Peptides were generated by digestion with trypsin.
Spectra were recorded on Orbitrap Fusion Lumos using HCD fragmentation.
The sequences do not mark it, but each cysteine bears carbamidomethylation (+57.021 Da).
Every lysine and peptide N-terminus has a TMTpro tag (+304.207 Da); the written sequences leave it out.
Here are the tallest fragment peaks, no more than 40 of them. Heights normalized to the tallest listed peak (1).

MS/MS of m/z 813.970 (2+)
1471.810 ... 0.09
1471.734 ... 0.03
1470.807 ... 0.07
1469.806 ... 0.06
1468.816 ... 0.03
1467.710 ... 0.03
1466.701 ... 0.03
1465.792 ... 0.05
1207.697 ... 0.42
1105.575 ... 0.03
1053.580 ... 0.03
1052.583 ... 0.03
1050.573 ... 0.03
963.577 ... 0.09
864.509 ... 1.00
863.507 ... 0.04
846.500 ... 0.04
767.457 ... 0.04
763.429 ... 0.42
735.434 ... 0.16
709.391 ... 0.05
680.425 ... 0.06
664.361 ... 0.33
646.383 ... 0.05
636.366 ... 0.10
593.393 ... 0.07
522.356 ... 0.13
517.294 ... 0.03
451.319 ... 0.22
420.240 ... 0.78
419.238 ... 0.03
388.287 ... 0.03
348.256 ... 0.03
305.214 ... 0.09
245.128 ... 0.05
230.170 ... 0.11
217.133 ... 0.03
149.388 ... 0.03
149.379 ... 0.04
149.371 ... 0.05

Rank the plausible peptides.
DPFVPSSAAK, 99%

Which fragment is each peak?
internal-PF-CO = 217.133; internal-PF = 245.128; tag ion = 305.214; b1 = 420.240; y1 = 451.319; b2 = 517.294; y2 = 522.356; y3 = 593.393; a3 = 636.366; b3 = 664.361; y4 = 680.425; a4 = 735.434; b4 = 763.429; y5 = 767.457; y6-H2O = 846.500; y6 = 864.509; y7 = 963.577; b8 = 1105.575; y9 = 1207.697

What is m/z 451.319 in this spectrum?
Identity of m/z 451.319: y1 - the last residue (K), charge 1+.

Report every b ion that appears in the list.
b1, b2, b3, b4 and b8.

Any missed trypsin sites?
Count: 0.

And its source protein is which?
Epidermal growth factor receptor substrate 15-like 1 (EPS15L1, Q9UBC2), residues 839 to 848.